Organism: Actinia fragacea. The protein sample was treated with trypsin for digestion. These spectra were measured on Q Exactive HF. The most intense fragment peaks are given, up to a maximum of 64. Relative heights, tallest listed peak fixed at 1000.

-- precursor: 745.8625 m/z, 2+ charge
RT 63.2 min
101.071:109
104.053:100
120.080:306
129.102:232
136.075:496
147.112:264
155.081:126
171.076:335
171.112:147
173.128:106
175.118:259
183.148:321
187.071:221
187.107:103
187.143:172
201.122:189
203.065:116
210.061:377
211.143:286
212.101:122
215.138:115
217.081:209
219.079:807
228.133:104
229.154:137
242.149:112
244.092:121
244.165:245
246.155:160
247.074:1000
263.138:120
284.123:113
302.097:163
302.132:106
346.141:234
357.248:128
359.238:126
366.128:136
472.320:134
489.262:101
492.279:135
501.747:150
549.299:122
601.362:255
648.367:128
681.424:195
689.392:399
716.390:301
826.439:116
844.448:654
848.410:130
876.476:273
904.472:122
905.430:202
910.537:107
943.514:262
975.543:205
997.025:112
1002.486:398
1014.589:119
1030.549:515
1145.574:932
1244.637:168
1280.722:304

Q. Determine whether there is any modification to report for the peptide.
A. No, there is none to report.

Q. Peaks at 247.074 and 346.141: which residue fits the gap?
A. The difference is 99.067, which corresponds to valine (V), residue mass 99.068.

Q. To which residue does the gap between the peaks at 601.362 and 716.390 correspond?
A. A gap of 115.028 fits aspartate (D), residue mass 115.027.

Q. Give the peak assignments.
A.
101.071  imm Q
104.053  imm M
175.118  y1
219.079  a2
246.155  y2
247.074  b2
284.123  internal VDS-H2O
302.132  internal VDS
346.141  b3
359.238  y3
472.320  y4
601.362  y5
716.390  y6
826.439  y7-H2O
844.448  y7
943.514  y8
1030.549  y9
1145.574  y10
1244.637  y11

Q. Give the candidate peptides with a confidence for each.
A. DMVDSVQDELLAR - very high, 99%

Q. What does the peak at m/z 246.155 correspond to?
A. m/z: 246.155 | Ion: y2 | Description: the last 2 residues (AR), charge 1+